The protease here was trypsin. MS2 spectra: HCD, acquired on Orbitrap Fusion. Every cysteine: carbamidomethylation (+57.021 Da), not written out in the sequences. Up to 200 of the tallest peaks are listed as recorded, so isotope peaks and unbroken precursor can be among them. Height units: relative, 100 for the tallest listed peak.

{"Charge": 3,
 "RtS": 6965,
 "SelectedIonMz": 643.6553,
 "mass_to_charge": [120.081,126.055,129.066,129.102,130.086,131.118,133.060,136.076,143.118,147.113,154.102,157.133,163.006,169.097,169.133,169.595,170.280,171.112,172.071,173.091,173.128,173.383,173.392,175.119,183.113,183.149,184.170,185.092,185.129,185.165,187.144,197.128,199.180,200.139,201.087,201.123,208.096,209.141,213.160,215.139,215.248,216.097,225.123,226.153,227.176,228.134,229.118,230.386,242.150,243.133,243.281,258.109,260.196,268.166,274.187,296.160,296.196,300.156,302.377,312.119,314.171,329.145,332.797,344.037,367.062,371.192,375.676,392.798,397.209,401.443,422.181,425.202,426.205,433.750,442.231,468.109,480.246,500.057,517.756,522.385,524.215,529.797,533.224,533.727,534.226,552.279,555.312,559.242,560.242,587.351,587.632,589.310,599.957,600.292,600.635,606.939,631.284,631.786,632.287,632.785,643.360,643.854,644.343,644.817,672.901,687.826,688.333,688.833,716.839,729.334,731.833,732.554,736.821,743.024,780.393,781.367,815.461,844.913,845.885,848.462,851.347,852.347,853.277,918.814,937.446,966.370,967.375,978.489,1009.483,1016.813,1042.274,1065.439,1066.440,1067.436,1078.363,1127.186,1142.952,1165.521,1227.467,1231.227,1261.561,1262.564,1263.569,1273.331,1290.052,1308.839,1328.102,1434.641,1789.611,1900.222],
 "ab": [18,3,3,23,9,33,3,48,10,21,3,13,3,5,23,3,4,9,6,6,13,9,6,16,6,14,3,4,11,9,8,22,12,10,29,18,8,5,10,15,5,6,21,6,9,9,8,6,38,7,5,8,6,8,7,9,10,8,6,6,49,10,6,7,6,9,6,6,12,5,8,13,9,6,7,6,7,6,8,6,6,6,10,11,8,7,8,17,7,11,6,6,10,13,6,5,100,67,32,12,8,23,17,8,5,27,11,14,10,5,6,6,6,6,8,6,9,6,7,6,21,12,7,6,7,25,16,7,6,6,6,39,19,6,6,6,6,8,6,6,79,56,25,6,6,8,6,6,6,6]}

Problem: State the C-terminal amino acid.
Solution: Arginine, i.e. R.

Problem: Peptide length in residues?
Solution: Peptide length = 16 residues.

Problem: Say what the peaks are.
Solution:
175.119 → y1
422.181 → y3
559.242 → y4
851.347 → y6
966.370 → y7
1065.439 → y8
533.224 → y8++
1261.561 → y10
631.284 → y10++
687.826 → y11++
242.150 → b2
371.192 → b3
442.231 → b4
555.312 → b5
524.215 → y8-H2O++
225.123 → b2-NH3
425.202 → b4-NH3
296.160 → internal EAL-H2O
296.196 → internal PVV
314.171 → internal EAL
329.145 → internal QEA
136.076 → immonium Y
533.727 → y8++ M+1
534.226 → y8++ M+2
560.242 → y4 M+1
631.786 → y10++ M+1
632.287 → y10++ M+2
632.785 → y10++ M+3
688.333 → y11++ M+1
688.833 → y11++ M+2
852.347 → y6 M+1
967.375 → y7 M+1
1066.440 → y8 M+1
1067.436 → y8 M+2
1262.564 → y10 M+1
1263.569 → y10 M+2

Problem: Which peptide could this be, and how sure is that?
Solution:
#1 LQEALLPVVDYEHCSR, probability 0.99